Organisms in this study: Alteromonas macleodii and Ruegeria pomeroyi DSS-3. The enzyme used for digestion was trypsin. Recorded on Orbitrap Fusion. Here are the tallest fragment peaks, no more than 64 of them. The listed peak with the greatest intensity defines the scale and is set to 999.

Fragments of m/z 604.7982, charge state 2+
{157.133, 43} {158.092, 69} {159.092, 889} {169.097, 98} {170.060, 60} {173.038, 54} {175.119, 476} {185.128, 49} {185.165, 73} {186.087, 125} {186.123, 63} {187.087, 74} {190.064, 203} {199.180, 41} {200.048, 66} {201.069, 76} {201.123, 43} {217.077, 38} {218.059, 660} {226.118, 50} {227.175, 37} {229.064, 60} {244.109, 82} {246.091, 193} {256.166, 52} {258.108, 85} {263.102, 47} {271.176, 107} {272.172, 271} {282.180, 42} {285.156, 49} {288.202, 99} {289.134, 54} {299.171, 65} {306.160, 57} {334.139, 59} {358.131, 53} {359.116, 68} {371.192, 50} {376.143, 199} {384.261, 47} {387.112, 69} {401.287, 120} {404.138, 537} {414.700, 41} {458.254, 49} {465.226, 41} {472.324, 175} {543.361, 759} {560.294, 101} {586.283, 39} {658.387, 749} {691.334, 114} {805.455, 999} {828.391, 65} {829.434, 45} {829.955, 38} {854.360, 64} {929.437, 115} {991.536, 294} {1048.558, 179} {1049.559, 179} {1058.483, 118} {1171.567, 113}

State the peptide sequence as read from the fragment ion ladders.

Taking the precursor at m/z 604.7982 with its charge of 2+, we get a neutral mass of 1207.582 Da.

With water plus a proton (19.018) as the starting point, the y ladder from the C-terminus reads:
y1 175.119: +156.101 = R
y2 288.202: +113.083 = L/I
y3 401.287: +113.085 = L/I
y4 472.324: +71.037 = A
y5 543.361: +71.037 = A
y6 658.387: +115.026 = D
y7 805.455: +147.068 = F
y8 991.536: +186.081 = W
y9 1048.558: +57.022 = G
Intact peptide (MH+) less the final y ion: 160.03 = C(+57.02)

b-ion ladder, read starting at the N-terminus, from a single proton (1.007):
b2 218.059: +217.052 = perhaps C(+57.02) + G (order unknown)
b3 404.138: +186.079 = W

C[+57.0215]GWFDAALLR matches; calculated mass 1207.581 Da. Telling L from I takes more than these masses.

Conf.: very strong
Assignments: 157.133 [internal-AL-CO] | 158.092 [y1-NH3] | 159.092 [immonium W] | 175.119 [y1] | 185.128 [internal-AL] | 190.064 [a2] | 199.180 [internal-LL-CO] | 200.048 [b2-H2O] | 218.059 [b2] | 227.175 [internal-LL] | 244.109 [internal-GW] | 256.166 [internal-AAL] | 258.108 [internal-DAA] | 263.102 [internal-FD] | 271.176 [y2-NH3] | 288.202 [y2] | 334.139 [internal-FDA] | 371.192 [internal-DAAL] | 376.143 [a3] | 384.261 [y3-NH3] | 401.287 [y3] | 404.138 [b3] | 472.324 [y4] | 543.361 [y5] | 658.387 [y6] | 805.455 [y7] | 991.536 [y8] | 1048.558 [y9] | 1049.559 [y9 13C]
Looks chimeric with: MNVGQILETHMGWAAR (3+, m/z 605.30): 246.091 [b2] | 560.294 [y5] | 691.334 [y6] | 828.391 [y7] | 929.437 [y8] | 1058.483 [y9] | 1171.567 [y10]